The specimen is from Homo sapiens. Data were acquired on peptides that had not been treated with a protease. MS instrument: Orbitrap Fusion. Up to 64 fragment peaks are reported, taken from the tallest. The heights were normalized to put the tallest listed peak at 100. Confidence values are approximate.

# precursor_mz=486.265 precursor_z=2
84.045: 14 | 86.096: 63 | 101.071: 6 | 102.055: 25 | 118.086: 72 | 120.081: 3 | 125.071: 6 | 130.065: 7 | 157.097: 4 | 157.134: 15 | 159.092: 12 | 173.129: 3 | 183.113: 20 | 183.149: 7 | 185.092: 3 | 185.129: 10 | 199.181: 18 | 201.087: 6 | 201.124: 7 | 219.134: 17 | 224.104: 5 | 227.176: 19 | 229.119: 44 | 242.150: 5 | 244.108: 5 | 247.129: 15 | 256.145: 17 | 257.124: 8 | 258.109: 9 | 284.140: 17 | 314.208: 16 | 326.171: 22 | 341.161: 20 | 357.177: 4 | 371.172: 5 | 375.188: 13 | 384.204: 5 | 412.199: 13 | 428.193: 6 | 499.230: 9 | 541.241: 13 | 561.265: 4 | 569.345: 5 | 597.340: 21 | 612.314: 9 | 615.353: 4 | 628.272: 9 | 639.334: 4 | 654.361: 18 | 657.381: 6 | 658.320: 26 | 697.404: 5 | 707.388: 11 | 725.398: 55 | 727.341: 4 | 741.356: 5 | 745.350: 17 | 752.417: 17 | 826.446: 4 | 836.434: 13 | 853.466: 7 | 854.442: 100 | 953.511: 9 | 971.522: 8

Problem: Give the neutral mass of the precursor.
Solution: Using (m/z − 1.00728) × 2, the mass is 970.515 Da.

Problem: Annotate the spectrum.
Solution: 118.086 is y1 | 247.129 is y2 | 375.188 is y4 | 561.265 is y5 | 658.320 is y6 | 745.350 is y7 | 227.176 is b2 | 314.208 is b3 | 597.340 is b5 | 654.361 is b6 | 725.398 is b7 | 854.442 is b8 | 229.119 is y2-H2O | 357.177 is y4-H2O | 727.341 is y7-H2O | 707.388 is b7-H2O | 836.434 is b8-H2O | 199.181 is a2 | 569.345 is a5 | 697.404 is a7 | 826.446 is a8 | 971.522 is p | 157.097 is internal-SP-CO | 173.129 is internal-LS-CO | 183.113 is internal-LS-H2O | 185.092 is internal-SP | 201.087 is internal-AE | 201.124 is internal-LS | 244.108 is internal-WG | 256.145 is internal-PW-CO | 258.109 is internal-GAE | 284.140 is internal-PW | 341.161 is internal-PWG | 371.172 is internal-SPW | 412.199 is internal-PWGA | 428.193 is internal-SPWG | 541.241 is internal-PWGAE | 84.045 is Imm-E-H2O | 86.096 is Imm-L/I | 102.055 is Imm-E | 159.092 is Imm-W

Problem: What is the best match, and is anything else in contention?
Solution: ILSPWGAEV
Reliability: almost certain
Likely also present: ALEPIDITV (2+), giving 185.129 is b2 | 219.134 is y2 | 639.334 is b6 | 657.381 is y6 | 752.417 is b7 | 853.466 is b8